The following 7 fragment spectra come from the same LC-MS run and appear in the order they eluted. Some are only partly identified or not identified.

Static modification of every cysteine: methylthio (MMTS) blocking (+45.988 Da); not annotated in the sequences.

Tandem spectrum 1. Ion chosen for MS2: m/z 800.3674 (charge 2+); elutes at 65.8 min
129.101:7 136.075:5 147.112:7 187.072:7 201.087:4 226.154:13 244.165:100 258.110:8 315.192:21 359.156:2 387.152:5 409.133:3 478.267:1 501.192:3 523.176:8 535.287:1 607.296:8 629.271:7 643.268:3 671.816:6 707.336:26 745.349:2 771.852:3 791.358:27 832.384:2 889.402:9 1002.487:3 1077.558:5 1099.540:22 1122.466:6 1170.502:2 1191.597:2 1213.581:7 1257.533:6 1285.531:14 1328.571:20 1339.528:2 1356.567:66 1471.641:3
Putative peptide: unknown

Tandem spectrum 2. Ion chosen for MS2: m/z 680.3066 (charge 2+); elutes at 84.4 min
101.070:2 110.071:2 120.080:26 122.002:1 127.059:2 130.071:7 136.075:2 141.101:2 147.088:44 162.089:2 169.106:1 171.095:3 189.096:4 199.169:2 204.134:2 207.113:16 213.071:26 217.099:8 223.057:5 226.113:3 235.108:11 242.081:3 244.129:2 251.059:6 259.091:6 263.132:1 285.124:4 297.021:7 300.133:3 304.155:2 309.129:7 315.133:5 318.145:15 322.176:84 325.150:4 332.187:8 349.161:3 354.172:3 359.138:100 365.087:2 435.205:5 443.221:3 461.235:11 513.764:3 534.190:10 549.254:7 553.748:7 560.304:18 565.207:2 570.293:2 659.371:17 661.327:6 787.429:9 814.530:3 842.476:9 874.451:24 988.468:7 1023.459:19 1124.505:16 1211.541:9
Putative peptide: FSTCSQVVENAK isolated at M+1 (confidence 99%)
PTMs: only the fixed ones; Calculated mass: 1357.6006 Da; Cleavages seen: 7 of 11; Species: Heligmosomoides polygyrus
Fragment matches:
101.070 2 immonium Q
110.071 2 unknown
120.080 26 immonium F
122.002 1 unknown
127.059 2 unknown
130.071 7 unknown
136.075 2 unknown
141.101 2 unknown
147.088 44 unknown
162.089 2 unknown
169.106 1 unknown
171.095 3 unknown
189.096 4 unknown
199.169 2 unknown
204.134 2 unknown
207.113 16 a2
213.071 26 unknown
217.099 8 b2-H2O
223.057 5 unknown
226.113 3 unknown
235.108 11 b2
242.081 3 unknown
244.129 2 unknown
251.059 6 unknown
259.091 6 unknown
263.132 1 unknown
285.124 4 unknown
297.021 7 unknown
300.133 3 unknown
304.155 2 unknown
309.129 7 unknown
315.133 5 unknown
318.145 15 b3-H2O
322.176 84 unknown
325.150 4 unknown
332.187 8 unknown
349.161 3 unknown
354.172 3 unknown
359.138 100 unknown
365.087 2 unknown
435.205 5 unknown
443.221 3 y4-H2O
461.235 11 y4
513.764 3 unknown
534.190 10 unknown
549.254 7 unknown
553.748 7 y10-H2O++
560.304 18 y5
565.207 2 unknown
570.293 2 unknown
659.371 17 y6
661.327 6 unknown
787.429 9 y7
814.530 3 unknown
842.476 9 unknown
874.451 24 unknown
988.468 7 unknown
1023.459 19 y9
1124.505 16 y10
1211.541 9 y11

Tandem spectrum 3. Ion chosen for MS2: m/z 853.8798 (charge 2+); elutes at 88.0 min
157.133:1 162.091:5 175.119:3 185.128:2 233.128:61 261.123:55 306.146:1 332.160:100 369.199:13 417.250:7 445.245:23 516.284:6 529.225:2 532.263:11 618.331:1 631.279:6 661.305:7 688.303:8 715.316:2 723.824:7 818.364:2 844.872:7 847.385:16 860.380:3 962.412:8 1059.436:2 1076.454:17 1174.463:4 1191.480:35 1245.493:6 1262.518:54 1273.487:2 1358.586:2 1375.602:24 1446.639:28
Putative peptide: [Delta:H(2)C(2)]-AYALADNDWEYHGR (confidence 65%)
Fragment matches:
157.133 1 int(AL-CO)
162.091 5 unknown
175.119 3 y1
185.128 2 int(AL)
233.128 61 a2
261.123 55 b2
306.146 1 unknown
332.160 100 b3
369.199 13 y3
417.250 7 a4
445.245 23 b4
516.284 6 b5
529.225 2 unknown
532.263 11 y4
618.331 1 unknown
631.279 6 unknown
661.305 7 y5
688.303 8 y11++
715.316 2 y12-NH3++
723.824 7 y12++
818.364 2 unknown
844.872 7 prec-H2O++
847.385 16 y6
860.380 3 b8
962.412 8 y7
1059.436 2 y8-NH3
1076.454 17 y8
1174.463 4 y9-NH3
1191.480 35 y9
1245.493 6 y10-NH3
1262.518 54 y10
1273.487 2 unknown
1358.586 2 y11-NH3
1375.602 24 y11
1446.639 28 y12

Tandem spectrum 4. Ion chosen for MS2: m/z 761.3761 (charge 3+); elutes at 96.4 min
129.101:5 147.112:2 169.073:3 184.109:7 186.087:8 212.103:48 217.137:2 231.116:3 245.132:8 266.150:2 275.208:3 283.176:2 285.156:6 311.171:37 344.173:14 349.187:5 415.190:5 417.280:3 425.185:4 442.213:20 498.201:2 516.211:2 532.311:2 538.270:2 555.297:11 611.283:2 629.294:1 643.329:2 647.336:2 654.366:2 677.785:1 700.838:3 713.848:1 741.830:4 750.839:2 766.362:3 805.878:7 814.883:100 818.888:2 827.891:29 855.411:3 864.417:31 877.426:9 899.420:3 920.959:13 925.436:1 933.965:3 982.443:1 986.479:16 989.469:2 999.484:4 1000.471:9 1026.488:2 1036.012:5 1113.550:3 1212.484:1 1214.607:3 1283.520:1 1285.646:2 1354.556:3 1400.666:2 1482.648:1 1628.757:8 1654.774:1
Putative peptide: [Delta:H(2)C(2)]-ANVMLVPMDATITHDDDAAKK (confidence 80%)
Fragment matches:
129.101 5 y1-H2O
147.112 2 y1
169.073 3 unknown
184.109 7 a2
186.087 8 unknown
212.103 48 b2
217.137 2 int(ML-CO)
231.116 3 int(VM)
245.132 8 int(ML)
266.150 2 unknown
275.208 3 y2
283.176 2 a3
285.156 6 unknown
311.171 37 b3
344.173 14 unknown
349.187 5 unknown
415.190 5 unknown
417.280 3 y4
425.185 4 b4-NH3
442.213 20 b4
498.201 2 unknown
516.211 2 int(PMDAT)
532.311 2 y5
538.270 2 b5-NH3
555.297 11 b5
611.283 2 unknown
629.294 1 int(PMDATI)
643.329 2 y12++
647.336 2 y6
654.366 2 b6
677.785 1 unknown
700.838 3 y13++
713.848 1 unknown
741.830 4 unknown
750.839 2 unknown
766.362 3 y14++
805.878 7 y15-H2O++
814.883 100 y15++
818.888 2 unknown
827.891 29 unknown
855.411 3 y16-H2O++
864.417 31 y16++
877.426 9 unknown
899.420 3 y8
920.959 13 y17++
925.436 1 unknown
933.965 3 unknown
982.443 1 unknown
986.479 16 y18++
989.469 2 unknown
999.484 4 unknown
1000.471 9 y9
1026.488 2 unknown
1036.012 5 y19++
1113.550 3 y10
1212.484 1 unknown
1214.607 3 y11
1283.520 1 unknown
1285.646 2 y12
1354.556 3 unknown
1400.666 2 y13
1482.648 1 unknown
1628.757 8 y15
1654.774 1 unknown

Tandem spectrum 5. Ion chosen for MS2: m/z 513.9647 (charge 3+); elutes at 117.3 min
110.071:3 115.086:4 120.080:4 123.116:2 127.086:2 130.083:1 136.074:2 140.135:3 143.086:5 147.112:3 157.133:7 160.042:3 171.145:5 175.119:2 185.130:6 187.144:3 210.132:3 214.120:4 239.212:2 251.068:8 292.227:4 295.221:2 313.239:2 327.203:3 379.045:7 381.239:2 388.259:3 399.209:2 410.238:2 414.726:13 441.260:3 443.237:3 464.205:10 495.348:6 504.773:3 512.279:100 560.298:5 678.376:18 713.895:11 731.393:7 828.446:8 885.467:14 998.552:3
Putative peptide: AAAILTLGPDVEAGLK isolated at M+1 (confidence 99%)
PTMs: none; Calculated mass: 1537.8716 Da; Cleavages seen: 8 of 15; Species: Heligmosomoides polygyrus
Fragment matches:
110.071 3 unknown
115.086 4 a2
120.080 4 unknown
123.116 2 unknown
127.086 2 unknown
130.083 1 unknown
136.074 2 unknown
140.135 3 unknown
143.086 5 unknown
147.112 3 y1
157.133 7 unknown
160.042 3 unknown
171.145 5 unknown
175.119 2 unknown
185.130 6 unknown
187.144 3 unknown
210.132 3 unknown
214.120 4 b3
239.212 2 unknown
251.068 8 unknown
292.227 4 unknown
295.221 2 unknown
313.239 2 unknown
327.203 3 b4
379.045 7 unknown
381.239 2 unknown
388.259 3 y4
399.209 2 unknown
410.238 2 unknown
414.726 13 y8++
441.260 3 unknown
443.237 3 y9++
464.205 10 unknown
495.348 6 unknown
504.773 3 unknown
512.279 100 unknown
560.298 5 unknown
678.376 18 unknown
713.895 11 unknown
731.393 7 y7
828.446 8 y8
885.467 14 y9
998.552 3 y10

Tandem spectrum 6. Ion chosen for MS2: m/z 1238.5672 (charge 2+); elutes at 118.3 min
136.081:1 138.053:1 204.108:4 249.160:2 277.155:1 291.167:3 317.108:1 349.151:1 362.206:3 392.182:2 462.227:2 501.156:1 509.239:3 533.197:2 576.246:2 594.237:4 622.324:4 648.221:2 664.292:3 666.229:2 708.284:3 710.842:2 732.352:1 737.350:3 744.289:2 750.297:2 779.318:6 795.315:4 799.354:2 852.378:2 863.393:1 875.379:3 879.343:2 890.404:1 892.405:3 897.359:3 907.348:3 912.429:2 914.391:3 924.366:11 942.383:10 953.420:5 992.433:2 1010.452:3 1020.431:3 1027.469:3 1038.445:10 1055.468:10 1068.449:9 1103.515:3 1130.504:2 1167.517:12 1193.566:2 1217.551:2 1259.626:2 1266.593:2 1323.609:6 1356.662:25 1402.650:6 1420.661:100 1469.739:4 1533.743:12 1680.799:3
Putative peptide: LYDSDNSFLPGVVDTDDLM[Oxidation]ASGK isolated at M+1 (confidence 99%)
PTMs: oxidation on M19; Calculated mass: 2474.1159 Da; Cleavages seen: 18 of 22; Species: Heligmosomoides polygyrus
Fragment matches:
136.081 1 unknown
138.053 1 unknown
204.108 4 unknown
249.160 2 a2
277.155 1 b2
291.167 3 y3
317.108 1 int(SDN)
349.151 1 int(NSF)
362.206 3 y4
392.182 2 b3
462.227 2 unknown
501.156 1 unknown
509.239 3 y5
533.197 2 unknown
576.246 2 unknown
594.237 4 b5
622.324 4 y6
648.221 2 unknown
664.292 3 unknown
666.229 2 unknown
708.284 3 b6
710.842 2 y14++
732.352 1 unknown
737.350 3 y7
744.289 2 unknown
750.297 2 unknown
779.318 6 unknown
795.315 4 b7
799.354 2 unknown
852.378 2 y8
863.393 1 unknown
875.379 3 unknown
879.343 2 unknown
890.404 1 unknown
892.405 3 unknown
897.359 3 unknown
907.348 3 unknown
912.429 2 unknown
914.391 3 a8
924.366 11 b8-H2O
942.383 10 b8
953.420 5 y9
992.433 2 unknown
1010.452 3 unknown
1020.431 3 unknown
1027.469 3 a9
1038.445 10 b9-NH3
1055.468 10 b9
1068.449 9 y10
1103.515 3 y11-CH4SO
1130.504 2 unknown
1167.517 12 y11
1193.566 2 unknown
1217.551 2 unknown
1259.626 2 unknown
1266.593 2 y12
1323.609 6 y13
1356.662 25 y14-CH4SO
1402.650 6 y14-H2O
1420.661 100 y14
1469.739 4 y15-CH4SO
1533.743 12 y15
1680.799 3 y16

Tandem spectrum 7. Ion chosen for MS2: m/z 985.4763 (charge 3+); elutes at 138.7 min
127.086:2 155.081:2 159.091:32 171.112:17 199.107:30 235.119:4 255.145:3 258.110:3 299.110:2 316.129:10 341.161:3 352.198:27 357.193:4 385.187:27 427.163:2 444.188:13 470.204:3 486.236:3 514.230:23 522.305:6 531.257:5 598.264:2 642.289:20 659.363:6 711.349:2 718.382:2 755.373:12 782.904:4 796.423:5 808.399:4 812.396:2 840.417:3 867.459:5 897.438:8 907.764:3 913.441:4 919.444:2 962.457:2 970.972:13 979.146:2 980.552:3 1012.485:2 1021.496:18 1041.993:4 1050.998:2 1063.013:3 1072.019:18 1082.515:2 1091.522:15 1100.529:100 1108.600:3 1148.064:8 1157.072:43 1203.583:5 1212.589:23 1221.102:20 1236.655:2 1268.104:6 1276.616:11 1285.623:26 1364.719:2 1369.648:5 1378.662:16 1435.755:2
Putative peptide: [Delta:H(2)C(2)]-TAWEQLGTTFNDEAQQQLAHHGLPHV (confidence 90%)
PTMs: an acetaldehyde adduct on the N-terminus; Calculated mass: 2953.4107 Da; Cleavages seen: 22 of 25; Species: Heligmosomoides polygyrus
Fragment matches:
127.086 2 unknown
155.081 2 unknown
159.091 32 immonium W
171.112 17 a2
199.107 30 b2
235.119 4 int(PH)
255.145 3 y2
258.110 3 int(EQ)
299.110 2 unknown
316.129 10 int(WE)
341.161 3 unknown
352.198 27 y3
357.193 4 a3
385.187 27 b3
427.163 2 unknown
444.188 13 int(WEQ)
470.204 3 unknown
486.236 3 a4
514.230 23 b4
522.305 6 y5
531.257 5 unknown
598.264 2 unknown
642.289 20 b5
659.363 6 y6
711.349 2 unknown
718.382 2 y13++
755.373 12 b6
782.904 4 y14++
796.423 5 y7
808.399 4 unknown
812.396 2 b7
840.417 3 y15++
867.459 5 y8
897.438 8 y16++
907.764 3 unknown
913.441 4 b8
919.444 2 y24+++
962.457 2 y17-NH3++
970.972 13 y17++
979.146 2 unknown
980.552 3 y9
1012.485 2 y18-H2O++
1021.496 18 y18++
1041.993 4 unknown
1050.998 2 unknown
1063.013 3 y19-H2O++
1072.019 18 y19++
1082.515 2 unknown
1091.522 15 y20-H2O++
1100.529 100 y20++
1108.600 3 y10
1148.064 8 y21-H2O++
1157.072 43 y21++
1203.583 5 unknown
1212.589 23 y22-NH3++
1221.102 20 y22++
1236.655 2 y11
1268.104 6 unknown
1276.616 11 y23-H2O++
1285.623 26 y23++
1364.719 2 y12
1369.648 5 y24-H2O++
1378.662 16 y24++
1435.755 2 y13

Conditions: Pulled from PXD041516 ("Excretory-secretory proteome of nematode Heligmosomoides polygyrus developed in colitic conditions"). This one is from Heligmosomoides polygyrus bakeri. The study compares the excretory-secretory proteins of Heligmosomoides polygyrus bakeri fourth-stage larvae, males and females, that developed in mice with dextran sulphate sodium-induced colitis or in untreated control mice. Larvae were collected six days after infection, cultured by sex, and their secreted proteins identified by LC-MS/MS. Sample details: material: excretory-secretory products; time: L4 stage (6 days post infection). The proteins underwent trypsin digestion. These spectra were measured on LTQ Orbitrap Elite.